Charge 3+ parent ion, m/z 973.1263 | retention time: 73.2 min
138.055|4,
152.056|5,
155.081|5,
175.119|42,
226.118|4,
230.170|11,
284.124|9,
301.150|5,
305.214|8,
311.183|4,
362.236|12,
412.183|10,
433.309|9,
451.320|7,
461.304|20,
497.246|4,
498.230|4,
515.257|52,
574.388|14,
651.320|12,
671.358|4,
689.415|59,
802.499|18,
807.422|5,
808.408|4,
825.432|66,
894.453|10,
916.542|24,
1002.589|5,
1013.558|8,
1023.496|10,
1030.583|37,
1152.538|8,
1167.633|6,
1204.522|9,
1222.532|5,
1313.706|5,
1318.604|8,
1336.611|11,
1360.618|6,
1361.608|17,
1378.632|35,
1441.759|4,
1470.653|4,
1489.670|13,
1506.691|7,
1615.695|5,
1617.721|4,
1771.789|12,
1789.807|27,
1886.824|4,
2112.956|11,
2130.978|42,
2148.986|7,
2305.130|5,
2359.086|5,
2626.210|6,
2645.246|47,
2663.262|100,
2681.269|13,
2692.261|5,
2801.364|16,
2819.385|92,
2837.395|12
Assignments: y1 at 175.12, y4 at 515.26, y5 at 671.36, y7 at 825.43, b1 at 362.24, b2 at 461.30, b3 at 574.39, b4 at 689.42, b5 at 802.50, b6 at 916.54, b7 at 1030.58, b10 at 1313.71, b11 at 1441.76, y4-H2O at 497.25, y4-NH3 at 498.23, y7-H2O at 807.42, y7-NH3 at 808.41, y8-H3PO4 at 894.45, y9-H3PO4 at 1023.50, y10-H3PO4 at 1152.54, y12-H3PO4 at 1378.63, y13-H3PO4 at 1506.69, y16-H3PO4 at 1789.81, y19-H3PO4 at 2130.98, y21-H3PO4 at 2359.09, b7-NH3 at 1013.56, b9-NH3 at 1167.63, b19-H3PO4 at 2305.13, a2 at 433.31, a7 at 1002.59, internal-PG at 155.08, internal-QP at 226.12, internal-PGE at 284.12, internal-PGR at 311.18, internal-PGEQ at 412.18, internal-PGRPQD at 651.32, intact tag at 305.21
Potential peptides:
#1 [+304.2071]-GVLDLNNPGEQPEEES[+79.9663]PGRPQDR - 99%
Formula: C112[13C]7H191N34[15N]2O47P
Theoretical neutral mass: 2916.3575 Da
Mass error: -0.2 ppm
Explained intensity: 58%
From protein: Histone-lysine N-methyltransferase 2B (Kmt2b, O08550)
Position in protein: 2331-2353
Protein's organism: Mus musculus

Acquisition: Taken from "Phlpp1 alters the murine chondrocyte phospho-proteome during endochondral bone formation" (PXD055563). The sample originates from Mus musculus. Sample details: material: chondrocytes; extract: phosphopeptide enriched (Fe-NTA); fraction: 02. Proteins were digested with trypsin. Acquisition was done on Orbitrap Fusion Lumos.